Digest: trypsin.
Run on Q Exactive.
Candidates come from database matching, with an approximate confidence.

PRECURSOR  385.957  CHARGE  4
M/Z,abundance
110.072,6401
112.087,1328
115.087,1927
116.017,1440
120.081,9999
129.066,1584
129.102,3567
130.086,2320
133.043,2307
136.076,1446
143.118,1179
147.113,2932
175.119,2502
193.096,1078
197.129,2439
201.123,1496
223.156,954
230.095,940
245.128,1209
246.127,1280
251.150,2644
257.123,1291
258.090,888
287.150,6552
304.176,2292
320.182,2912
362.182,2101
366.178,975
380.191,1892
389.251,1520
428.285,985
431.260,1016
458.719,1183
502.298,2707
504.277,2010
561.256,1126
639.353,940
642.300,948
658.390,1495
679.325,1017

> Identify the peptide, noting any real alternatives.
FRPC[Carbamidomethyl]IDLHAGQVK 0.99

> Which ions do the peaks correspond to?
147.11 -> y1; 431.26 -> y4; 502.30 -> y5; 639.35 -> y6; 320.18 -> y6 2+; 304.18 -> b2; 561.26 -> b4; 129.10 -> y1-H2O; 130.09 -> y1-NH3; 287.15 -> b2-NH3; 129.07 -> int. AG; 223.16 -> int. LH-CO; 230.10 -> int. PC[Carbamidomethyl]-CO; 251.15 -> int. LH; 257.12 -> int. AGQ; 258.09 -> int. PC[Carbamidomethyl]; 366.18 -> int. DLH; 110.07 -> imm. H; 112.09 -> imm. R-NH3; 120.08 -> imm. F; 133.04 -> imm. C(cam)